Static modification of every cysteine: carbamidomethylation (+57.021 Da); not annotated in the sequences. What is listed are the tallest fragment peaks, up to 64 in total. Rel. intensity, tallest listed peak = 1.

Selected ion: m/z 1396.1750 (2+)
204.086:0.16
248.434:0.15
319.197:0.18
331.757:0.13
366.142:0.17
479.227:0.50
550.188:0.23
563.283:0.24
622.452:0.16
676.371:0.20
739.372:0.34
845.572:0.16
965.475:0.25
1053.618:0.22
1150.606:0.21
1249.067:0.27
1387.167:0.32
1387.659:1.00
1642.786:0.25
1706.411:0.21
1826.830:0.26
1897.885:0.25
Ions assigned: {"y3 +TAK": 319.197, "y4 +C": 479.227, "y6 +FI": 739.372, "y17": 1826.830, "y18 +A": 1897.885, "b6": 563.283, "b7 +L": 676.371, "b10 +SMA": 965.475, "precursor-H2O^2+": 1387.167, "precursor-NH3^2+": 1387.659}
Top hit: HTGPGILSMANAGPNTNGSQFFICTAK
Assignment confidence: good, 90%
Monoisotopic mass: 2790.3218 Da
Mass error: +4.9 ppm
Matched intensity: 60%
From protein: Peptidyl-prolyl cis-trans isomerase A (Ppia, P17742)
Residues: 92-118
Organism: Mus musculus
Precursor neutral mass: 2790.335 Da

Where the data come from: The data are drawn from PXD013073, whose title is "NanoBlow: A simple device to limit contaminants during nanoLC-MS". The sample was taken from Mus musculus. Experimental condition: material: brain tryptic digest; dose: 100 ng peptide injected. Digest: trypsin. These are HCD spectra acquired on Q Exactive.